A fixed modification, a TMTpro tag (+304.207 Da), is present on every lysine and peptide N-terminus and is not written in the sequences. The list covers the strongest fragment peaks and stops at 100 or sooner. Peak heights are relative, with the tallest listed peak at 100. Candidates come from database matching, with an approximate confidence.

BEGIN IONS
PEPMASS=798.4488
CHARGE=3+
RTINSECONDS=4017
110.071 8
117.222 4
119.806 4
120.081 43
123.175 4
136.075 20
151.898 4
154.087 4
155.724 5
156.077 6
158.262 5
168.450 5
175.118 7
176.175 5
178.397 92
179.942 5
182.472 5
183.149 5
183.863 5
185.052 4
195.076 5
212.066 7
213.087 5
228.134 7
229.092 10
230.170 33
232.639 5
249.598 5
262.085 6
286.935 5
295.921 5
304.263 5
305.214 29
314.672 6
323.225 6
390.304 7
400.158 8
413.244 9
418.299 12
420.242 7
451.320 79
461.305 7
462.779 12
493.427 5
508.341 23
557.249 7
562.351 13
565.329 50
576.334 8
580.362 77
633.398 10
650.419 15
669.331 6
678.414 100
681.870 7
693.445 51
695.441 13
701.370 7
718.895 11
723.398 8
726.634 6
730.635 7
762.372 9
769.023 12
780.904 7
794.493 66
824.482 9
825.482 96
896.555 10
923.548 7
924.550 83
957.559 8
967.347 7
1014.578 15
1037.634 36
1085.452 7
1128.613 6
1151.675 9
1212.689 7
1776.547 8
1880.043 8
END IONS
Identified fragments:
451.32: y1 +K
580.36: y2 +E
693.45: y3 +I
794.49: y4 +T
957.56: y5 +Y
1014.58: y6 +G
1128.61: y7 +N
565.33: b2 +PY
678.41: b3 +I
825.48: b4 +F
924.55: b5 +V
1037.63: b6 +L
1151.68: b7 +N
562.35: y2-18
650.42: a3
896.56: a5
228.13: internal-LN
229.09: internal-NN
400.16: internal-NNNG
120.08: immonium F
136.08: immonium Y
305.21: tag ion
First choice: PYIFVLNNNGYTIEK
Conf.: 99%
Share of listed intensity explained: 61%
Backbone bonds with an ion: 13 of 14
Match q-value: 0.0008
Source protein: Pyruvate decarboxylase isozyme 2 (PDC5, P16467)
Position in protein: 464-478
Stretches of unproven order: P1-Y2

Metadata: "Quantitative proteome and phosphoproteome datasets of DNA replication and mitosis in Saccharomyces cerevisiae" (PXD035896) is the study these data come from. The sample analysed here came from Saccharomyces cerevisiae. The sample: strain: W303; material: cells; genotype: wild type; medium: YEPD (yeast extract, peptone, glucose); method: TMT isobaric labelling. Protein digestion was performed with trypsin. Method used for fragmentation: HCD.